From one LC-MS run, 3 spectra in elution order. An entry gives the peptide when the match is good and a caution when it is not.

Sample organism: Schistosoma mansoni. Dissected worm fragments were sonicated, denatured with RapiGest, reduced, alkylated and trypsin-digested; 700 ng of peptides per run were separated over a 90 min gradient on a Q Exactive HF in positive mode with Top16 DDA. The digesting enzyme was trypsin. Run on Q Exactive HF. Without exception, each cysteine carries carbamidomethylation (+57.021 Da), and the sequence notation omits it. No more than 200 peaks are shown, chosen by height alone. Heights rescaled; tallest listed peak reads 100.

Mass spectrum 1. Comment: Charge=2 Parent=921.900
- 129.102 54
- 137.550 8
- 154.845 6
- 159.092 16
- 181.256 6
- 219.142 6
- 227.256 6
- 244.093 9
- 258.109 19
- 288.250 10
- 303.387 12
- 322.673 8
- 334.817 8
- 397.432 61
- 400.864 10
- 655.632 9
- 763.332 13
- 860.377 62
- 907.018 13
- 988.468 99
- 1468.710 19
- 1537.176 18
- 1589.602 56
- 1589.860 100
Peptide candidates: unknown
Neutral mass: 1841.785 Da

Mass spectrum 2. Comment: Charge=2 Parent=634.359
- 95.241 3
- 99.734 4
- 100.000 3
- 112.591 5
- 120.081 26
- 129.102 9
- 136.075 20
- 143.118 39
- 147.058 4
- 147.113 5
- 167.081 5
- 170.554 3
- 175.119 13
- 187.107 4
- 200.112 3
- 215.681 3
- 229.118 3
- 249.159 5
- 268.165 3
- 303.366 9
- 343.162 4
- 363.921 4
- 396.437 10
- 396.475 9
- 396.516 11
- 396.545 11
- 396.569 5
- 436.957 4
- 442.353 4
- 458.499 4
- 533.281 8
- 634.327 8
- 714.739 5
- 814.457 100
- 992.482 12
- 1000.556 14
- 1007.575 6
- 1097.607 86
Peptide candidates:
1. IGPNPRSQAISK - 30%
Neutral mass: 1266.703 Da
Labelled peaks: y(10) = 1097.607, a(2) = 143.118, y(9) = 1000.556, y(1)-H2O = 129.102, y(1) = 147.113, b(3) = 268.165

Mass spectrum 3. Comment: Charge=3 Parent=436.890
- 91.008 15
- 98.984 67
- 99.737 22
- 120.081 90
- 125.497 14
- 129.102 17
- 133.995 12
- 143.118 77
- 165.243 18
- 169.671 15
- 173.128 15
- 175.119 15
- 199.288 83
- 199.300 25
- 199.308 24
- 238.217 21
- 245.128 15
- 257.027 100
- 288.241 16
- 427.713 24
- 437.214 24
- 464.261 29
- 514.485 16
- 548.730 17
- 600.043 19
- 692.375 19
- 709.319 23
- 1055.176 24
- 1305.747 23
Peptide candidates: no reliable match
Neutral mass: 1307.648 Da